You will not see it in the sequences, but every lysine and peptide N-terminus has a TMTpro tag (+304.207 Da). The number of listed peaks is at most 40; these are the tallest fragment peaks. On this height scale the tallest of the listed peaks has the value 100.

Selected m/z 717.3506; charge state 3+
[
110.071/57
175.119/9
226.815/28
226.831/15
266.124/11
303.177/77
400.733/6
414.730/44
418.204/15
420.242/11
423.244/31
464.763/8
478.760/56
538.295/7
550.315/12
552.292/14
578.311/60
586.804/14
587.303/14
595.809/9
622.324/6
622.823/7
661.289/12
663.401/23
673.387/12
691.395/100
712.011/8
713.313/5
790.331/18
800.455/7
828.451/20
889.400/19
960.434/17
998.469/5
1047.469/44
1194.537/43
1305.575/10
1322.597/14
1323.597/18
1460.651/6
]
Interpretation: DGTIHQFSAVEQDDQR, probability 0.99
Precursor mass error: -2.8 ppm | Matched intensity: 87% | Order not fixed by the main ion series: G2-T3, Q12-D13
Labelled peaks: 175.119 = y1, 303.177 = y2, 418.204 = y3, 661.289 = y5, 790.331 = y6, 889.400 = y7, 960.434 = y8, 1047.469 = y9, 1194.537 = y10, 1322.597 = y11, 420.242 = b1, 578.311 = b3, 691.395 = b4, 828.451 = b5, 414.730 = b5^2, 478.760 = b6^2, 552.292 = b7^2, 595.809 = b8^2, 1305.575 = y11-17, 673.387 = b4-18, 586.804 = b8-18^2, 622.324 = b9-18^2, 550.315 = a3, 663.401 = a4, 800.455 = a5, 266.124 = internal HQ, 110.071 = imm(H), 587.303 = b8-18^2 iso1, 622.823 = b9-18^2 iso1, 1323.597 = y11 iso1

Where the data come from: Proteins were cut into peptides with trypsin. Analysis was carried out on Orbitrap Fusion Lumos.